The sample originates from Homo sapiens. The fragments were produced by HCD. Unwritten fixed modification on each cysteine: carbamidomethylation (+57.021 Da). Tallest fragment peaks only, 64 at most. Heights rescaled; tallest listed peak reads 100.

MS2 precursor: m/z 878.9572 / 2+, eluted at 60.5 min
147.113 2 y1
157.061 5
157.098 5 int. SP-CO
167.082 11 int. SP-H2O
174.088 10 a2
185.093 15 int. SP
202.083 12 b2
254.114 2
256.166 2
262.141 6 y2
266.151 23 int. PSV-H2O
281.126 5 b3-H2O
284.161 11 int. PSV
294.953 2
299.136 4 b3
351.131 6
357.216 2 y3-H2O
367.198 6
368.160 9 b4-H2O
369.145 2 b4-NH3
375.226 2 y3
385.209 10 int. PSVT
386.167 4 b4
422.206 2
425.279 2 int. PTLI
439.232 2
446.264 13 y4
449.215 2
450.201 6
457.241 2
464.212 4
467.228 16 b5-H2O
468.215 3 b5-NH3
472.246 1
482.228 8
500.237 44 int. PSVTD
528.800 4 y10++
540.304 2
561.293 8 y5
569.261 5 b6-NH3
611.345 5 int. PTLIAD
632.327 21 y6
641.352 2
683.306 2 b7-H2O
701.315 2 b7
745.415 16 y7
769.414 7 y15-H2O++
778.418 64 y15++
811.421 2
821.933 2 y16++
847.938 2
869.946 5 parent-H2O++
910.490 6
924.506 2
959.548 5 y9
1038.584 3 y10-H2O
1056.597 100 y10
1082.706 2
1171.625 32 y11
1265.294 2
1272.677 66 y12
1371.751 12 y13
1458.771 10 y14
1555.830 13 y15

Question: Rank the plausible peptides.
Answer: NSPSVTDPTLIADALDK
Confidence: secure, 99%
Runners-up: none close

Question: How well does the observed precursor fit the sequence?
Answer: m/z (calc) = 878.9518; error = +6.1 ppm.